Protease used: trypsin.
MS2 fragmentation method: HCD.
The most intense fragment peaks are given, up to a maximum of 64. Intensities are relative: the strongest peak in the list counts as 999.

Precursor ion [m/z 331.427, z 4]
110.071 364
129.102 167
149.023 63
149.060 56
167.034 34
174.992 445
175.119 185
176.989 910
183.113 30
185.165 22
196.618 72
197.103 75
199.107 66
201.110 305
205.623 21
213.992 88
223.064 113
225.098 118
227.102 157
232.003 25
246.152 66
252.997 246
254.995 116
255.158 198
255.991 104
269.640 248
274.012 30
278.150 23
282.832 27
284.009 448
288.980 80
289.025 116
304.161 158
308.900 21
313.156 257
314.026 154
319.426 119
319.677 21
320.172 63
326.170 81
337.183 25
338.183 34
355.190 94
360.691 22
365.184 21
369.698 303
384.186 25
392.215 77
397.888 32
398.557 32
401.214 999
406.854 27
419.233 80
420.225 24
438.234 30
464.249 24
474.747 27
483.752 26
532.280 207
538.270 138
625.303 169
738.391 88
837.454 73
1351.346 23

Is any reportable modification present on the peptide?
No modifications to list.

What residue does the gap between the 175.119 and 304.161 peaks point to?
Spacing 129.042 -> glutamate (E), residue mass 129.043.

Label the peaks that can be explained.
175.119: y1; 304.161: y2; 401.214: y3; 201.110: y3++; 538.270: y4; 269.640: y4++; 625.303: y5; 313.156: y5++; 738.391: y6; 369.698: y6++; 837.454: y7; 419.233: y7++; 483.752: y8++; 532.280: y9++; 355.190: y9+++; 397.888: y10+++; 384.186: y3-NH3; 360.691: y6-H2O++; 474.747: y8-H2O++; 197.103: int. SH-CO; 199.107: int. PE-CO; 225.098: int. SH; 227.102: int. PE; 320.172: int. LSH-H2O; 326.170: int. PEV; 338.183: int. LSH; 110.071: immonium H

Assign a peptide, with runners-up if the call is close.
MKPEVLSHPER
Confidence in the match: secure
Runners-up: -

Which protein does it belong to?
Trehalase (TREH, O43280), residues 142 to 152.

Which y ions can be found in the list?
y1, y2, y3, y4, y5, y6, y7, y8, y9 and y10.

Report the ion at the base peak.
That peak, m/z 401.214, is y3: the last 3 residues (PER), charge 1+.

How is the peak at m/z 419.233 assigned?
What appears at m/z 419.233 is y7++, namely the last 7 residues (VLSHPER), charge 2+.